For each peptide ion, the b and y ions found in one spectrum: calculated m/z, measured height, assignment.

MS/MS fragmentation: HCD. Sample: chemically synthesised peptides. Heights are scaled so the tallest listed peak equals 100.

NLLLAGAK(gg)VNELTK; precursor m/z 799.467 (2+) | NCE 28
147.113   7 <y_1> | 228.134   46 <b_2> | 248.160   9 <y_2> | 341.218   84 <b_3> | 361.245   5 <y_3> | 454.302   24 <b_4> | 490.287   4 <y_4> | 525.340   14 <b_5> |
537.301   6 <y_9(2+)> | 572.820   9 <y_10(2+)> | 582.361   4 <b_6> | 604.330   14 <y_5> | 629.362   19 <y_11(2+)> | 653.398   5 <b_7> | 685.904   23 <y_12(2+)> | 703.398   17 <y_6> |
742.446   15 <y_13(2+)> | 895.536   4 <b_8> | 945.536   18 <y_7> | 1016.573   18 <y_8> | 1073.595   100 <y_9> | 1144.632   98 <y_10> | 1257.716   62 <y_11> | 1370.800   12 <y_12>

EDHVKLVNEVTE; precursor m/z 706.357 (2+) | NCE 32
148.060   29 <y_1> | 249.108   100 <y_2> | 348.177   5 <y_3> | 382.136   38 <b_3> | 411.229   2 <b_7(2+)> | 468.251   4 <b_8(2+)> | 481.204   33 <b_4> | 532.772   37 <b_9(2+)> |
582.306   16 <b_10(2+)> | 609.299   9 <b_5> | 632.830   6 <b_11(2+)> | 722.383   23 <b_6> | 821.452   28 <b_7> | 931.509   6 <y_8> | 935.495   11 <b_8> | 1030.578   4 <y_9> |
1064.537   31 <b_9> | 1163.605   26 <b_10> | 1264.653   2 <b_11>

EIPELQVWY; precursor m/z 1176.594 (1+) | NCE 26
243.134   2 <b_2> | 340.187   31 <b_3> | 368.160   10 <y_2> | 467.229   3 <y_3> | 469.229   11 <b_4> | 582.313   18 <b_5> | 595.287   14 <y_4> | 708.372   7 <y_5> |
710.372   43 <b_6> | 809.440   100 <b_7> | 934.467   83 <y_7> | 995.520   38 <b_8>

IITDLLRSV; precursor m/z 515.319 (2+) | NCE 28
118.086   1 <y_1> | 205.118   1 <y_2> | 227.175   18 <b_2> | 328.223   2 <b_3> | 361.219   3 <y_3> | 402.235   2 <y_7(2+)> | 443.250   2 <b_4> | 474.303   7 <y_4> |
556.334   2 <b_5> | 587.388   10 <y_5> | 702.414   12 <y_6> | 803.462   100 <y_7> | 825.519   2 <b_7> | 916.546   10 <y_8>

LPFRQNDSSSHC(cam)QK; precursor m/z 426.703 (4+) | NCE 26
147.113   2 <y_1> | 211.144   2 <b_2> | 275.171   1 <y_2> | 286.634   3 <y_4(2+)> | 330.150   3 <y_5(2+)> | 373.666   2 <y_6(2+)> | 417.182   11 <y_7(2+)> | 435.202   6 <y_3> |
449.534   2 <y_11(3+)> | 474.696   2 <y_8(2+)> | 498.557   28 <y_12(3+)> | 519.900   2 <b_13(3+)> | 530.907   100 <y_13(3+)> | 572.261   4 <y_4> | 659.293   6 <y_5> | 673.797   2 <y_11(2+)> |
746.325   5 <y_6> | 747.331   8 <y_12(2+)> | 833.357   3 <y_7>

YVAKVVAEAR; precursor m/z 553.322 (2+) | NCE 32
175.119   10 <y_1> | 246.156   36 <y_2> | 263.139   43 <b_2> | 334.176   9 <b_3> | 375.199   5 <y_3> | 386.737   18 <y_7(2+)> | 422.256   37 <y_8(2+)> | 446.236   24 <y_4> |
462.271   6 <b_4> | 471.790   13 <y_9(2+)> | 545.304   77 <y_5> | 561.340   16 <b_5> | 644.373   100 <y_6> | 660.408   3 <b_6> | 772.468   33 <y_7> | 843.505   93 <y_8> |
860.488   4 <b_8> | 942.573   3 <y_9>

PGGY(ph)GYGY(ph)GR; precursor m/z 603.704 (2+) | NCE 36
155.081   48 <b_2> | 175.119   53 <y_1> | 212.103   44 <b_3> | 232.140   18 <y_2> | 455.133   23 <b_4> | 475.170   16 <y_3> | 512.154   13 <b_5> | 532.192   88 <y_4> |
555.178   5 <y_9(2+)> | 695.255   42 <y_5> | 752.276   98 <y_6> | 995.306   16 <y_7> | 1052.328   37 <y_8> | 1109.349   100 <y_9>

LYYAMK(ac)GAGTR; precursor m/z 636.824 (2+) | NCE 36
175.119   29 <y_1> | 277.155   43 <b_2> | 333.188   4 <y_3> | 404.225   4 <y_4> | 440.218   13 <b_3> | 461.247   50 <y_5> | 631.352   41 <y_6> | 762.393   60 <y_7> |
833.430   78 <y_8> | 996.493   100 <y_9> | 997.481   21 <b_9> | 1159.556   13 <y_10>

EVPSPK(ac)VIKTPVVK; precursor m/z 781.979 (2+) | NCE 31
147.113   9 <y_1> | 229.118   5 <b_2> | 246.181   8 <y_2> | 442.302   10 <y_4> | 527.355   1 <y_9(2+)> | 543.350   5 <y_5> | 575.882   100 <y_10(2+)> | 619.398   13 <y_11(2+)> |
667.924   92 <y_12(2+)> | 671.445   6 <y_6> | 717.458   1 <y_13(2+)> | 784.529   12 <y_7> | 883.598   10 <y_8> | 1053.703   3 <y_9> | 1150.756   15 <y_10> | 1237.788   6 <y_11> |
1334.841   11 <y_12>

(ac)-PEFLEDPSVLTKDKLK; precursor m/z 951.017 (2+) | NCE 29
147.113   3 <y_1> | 260.197   5 <y_2> | 269.113   67 <b_2> | 388.292   8 <y_3> | 416.182   100 <b_3> | 503.319   7 <y_4> | 529.266   42 <b_4> | 564.853   15 <y_10(2+)> |
622.366   4 <y_11(2+)> | 631.414   7 <y_5> | 658.308   7 <b_5> | 686.888   3 <y_12(2+)> | 732.461   10 <y_6> | 743.430   7 <y_13(2+)> | 773.335   3 <b_6> | 816.964   16 <y_14(2+)> |
845.545   10 <y_7> | 877.964   6 <b_15(2+)> | 944.614   3 <y_8> | 1031.646   4 <y_9> | 1128.699   75 <y_10> | 1243.726   20 <y_11> | 1372.768   17 <y_12> | 1485.852   6 <y_13> |
1513.742   2 <b_13>